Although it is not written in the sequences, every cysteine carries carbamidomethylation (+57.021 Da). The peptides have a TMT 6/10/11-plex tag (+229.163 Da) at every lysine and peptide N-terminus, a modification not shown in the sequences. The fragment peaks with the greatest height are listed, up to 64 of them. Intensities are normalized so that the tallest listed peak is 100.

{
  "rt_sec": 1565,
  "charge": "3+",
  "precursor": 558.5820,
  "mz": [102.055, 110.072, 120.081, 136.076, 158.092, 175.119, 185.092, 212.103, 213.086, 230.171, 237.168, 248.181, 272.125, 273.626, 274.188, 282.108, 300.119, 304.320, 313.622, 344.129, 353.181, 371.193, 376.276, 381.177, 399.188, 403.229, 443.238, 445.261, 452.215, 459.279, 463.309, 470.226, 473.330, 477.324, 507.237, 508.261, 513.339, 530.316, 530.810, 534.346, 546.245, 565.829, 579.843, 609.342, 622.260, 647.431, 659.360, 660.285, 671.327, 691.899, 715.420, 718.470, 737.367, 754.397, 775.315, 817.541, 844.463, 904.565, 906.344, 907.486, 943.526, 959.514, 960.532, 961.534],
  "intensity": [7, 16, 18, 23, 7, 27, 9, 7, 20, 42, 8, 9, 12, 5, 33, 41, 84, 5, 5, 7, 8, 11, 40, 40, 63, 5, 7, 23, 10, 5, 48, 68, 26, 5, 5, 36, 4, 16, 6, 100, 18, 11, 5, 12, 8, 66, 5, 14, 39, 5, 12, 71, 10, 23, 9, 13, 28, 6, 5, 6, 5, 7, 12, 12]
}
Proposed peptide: YDYPMDNPNCR
Match confidence: fairly high
Modified residues: only the fixed ones
Chemical formula: C68[13C]4H105N18[15N]O23S2
Precursor error: +3.9 ppm
Share of listed intensity explained: 17%
Protein match: Phosphatidylinositol 4-kinase type 2-alpha (Pi4k2a, Q99M64)
Peak assignments:
ion	m/z
tag ion	230.171
b3	671.327
b2	508.261
y1	175.119
imm Y	136.076
y4	546.245
y5	660.285
y6	775.315
y1-NH3	158.092
y4++	273.626
y7	906.344

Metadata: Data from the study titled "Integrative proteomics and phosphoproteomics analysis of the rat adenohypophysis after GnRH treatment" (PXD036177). Biological source: Rattus norvegicus. Sample details: material: adenohypophysis; multiplexed conditions: negative control and GnRH (gonadorelin) treated. Proteins were cut into peptides with trypsin. The spectra come from Q Exactive HF, and fragmentation was by HCD.